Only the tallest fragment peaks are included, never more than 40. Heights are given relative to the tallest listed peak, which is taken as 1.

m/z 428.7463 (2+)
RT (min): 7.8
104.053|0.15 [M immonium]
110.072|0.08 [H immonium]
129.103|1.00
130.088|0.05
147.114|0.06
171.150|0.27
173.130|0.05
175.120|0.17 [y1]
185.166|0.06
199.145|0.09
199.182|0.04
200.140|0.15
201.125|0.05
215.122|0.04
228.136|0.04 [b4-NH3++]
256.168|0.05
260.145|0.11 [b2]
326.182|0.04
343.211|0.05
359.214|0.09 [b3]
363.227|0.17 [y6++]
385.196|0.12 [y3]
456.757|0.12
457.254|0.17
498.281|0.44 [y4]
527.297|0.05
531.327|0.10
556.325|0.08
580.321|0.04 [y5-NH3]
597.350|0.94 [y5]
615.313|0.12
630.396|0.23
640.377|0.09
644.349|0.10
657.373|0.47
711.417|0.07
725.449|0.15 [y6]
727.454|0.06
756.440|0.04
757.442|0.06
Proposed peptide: MKVLGH(+15.99)R, 75%
Observed mass: 855.478 Da

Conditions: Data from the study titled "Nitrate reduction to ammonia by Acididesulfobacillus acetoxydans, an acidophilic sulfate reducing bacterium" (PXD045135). The biological source of the sample is Acididesulfobacillus acetoxydans. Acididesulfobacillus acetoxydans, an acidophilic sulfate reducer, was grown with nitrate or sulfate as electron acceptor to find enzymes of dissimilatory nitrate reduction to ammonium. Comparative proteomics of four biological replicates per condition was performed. Enzyme: trypsin. Tandem mass spectra were obtained on Orbitrap Exploris 480 by means of HCD fragmentation.